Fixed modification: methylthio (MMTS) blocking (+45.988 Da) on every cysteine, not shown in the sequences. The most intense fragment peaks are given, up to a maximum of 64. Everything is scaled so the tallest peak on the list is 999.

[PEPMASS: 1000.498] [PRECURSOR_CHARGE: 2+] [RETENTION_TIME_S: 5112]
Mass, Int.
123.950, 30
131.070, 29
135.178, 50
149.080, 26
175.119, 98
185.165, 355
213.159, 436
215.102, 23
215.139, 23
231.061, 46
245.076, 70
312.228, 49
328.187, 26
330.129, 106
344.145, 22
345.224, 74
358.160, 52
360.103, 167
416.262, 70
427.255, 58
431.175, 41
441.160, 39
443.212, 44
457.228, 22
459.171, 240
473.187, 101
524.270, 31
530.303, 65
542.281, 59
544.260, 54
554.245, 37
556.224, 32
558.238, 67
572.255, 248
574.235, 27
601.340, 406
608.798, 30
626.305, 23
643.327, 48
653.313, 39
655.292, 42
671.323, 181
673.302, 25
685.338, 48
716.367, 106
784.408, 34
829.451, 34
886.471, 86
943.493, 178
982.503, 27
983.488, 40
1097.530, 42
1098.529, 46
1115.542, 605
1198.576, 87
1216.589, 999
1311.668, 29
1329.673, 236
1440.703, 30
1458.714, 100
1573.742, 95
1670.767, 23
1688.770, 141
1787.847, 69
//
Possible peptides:
- VIVDDEITN[Deamidated]GGGLDANAGLR	99%
Theoretical neutral mass: 1998.9858 Da
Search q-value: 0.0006
Residues the ladder does not order: V1-I2, N9-G10, G18-L19
Interpreted peaks: 175.119 [y1] | 185.165 [a2] | 213.159 [b2] | 215.102 [internal VD] | 215.139 [internal IT] | 231.061 [internal DD] | 245.076 [internal DE] | 312.228 [b3] | 328.187 [internal IVD] | 330.129 [internal VDD] | 345.224 [y3] | 358.160 [internal DEI] | 360.103 [internal DDE] | 416.262 [y4] | 427.255 [b4] | 443.212 [internal IVDD] | 459.171 [internal VDDE] | 473.187 [internal DDEI] | 524.270 [b5-H2O] | 530.303 [y5] | 542.281 [b5] | 601.340 [y6] | 608.798 [y13²⁺] | 643.327 [a6] | 653.313 [b6-H2O] | 671.323 [b6] | 716.367 [y7] | 784.408 [b7] | 829.451 [y8] | 886.471 [y9] | 943.493 [y10] | 982.503 [y11-H2O] | 983.488 [y11-NH3] | 1097.530 [y12-H2O] | 1098.529 [y12-H2O iso1] | 1115.542 [y12] | 1198.576 [y13-H2O] | 1216.589 [y13] | 1311.668 [y14-H2O] | 1329.673 [y14] | 1440.703 [y15-H2O] | 1458.714 [y15] | 1573.742 [y16] | 1670.767 [y17-H2O] | 1688.770 [y17] | 1787.847 [y18]

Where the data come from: The analysed material came from Marchantia polymorpha. The protein sample was treated with trypsin for digestion. Precursors were fragmented using HCD; instrument: Orbitrap Exploris 480.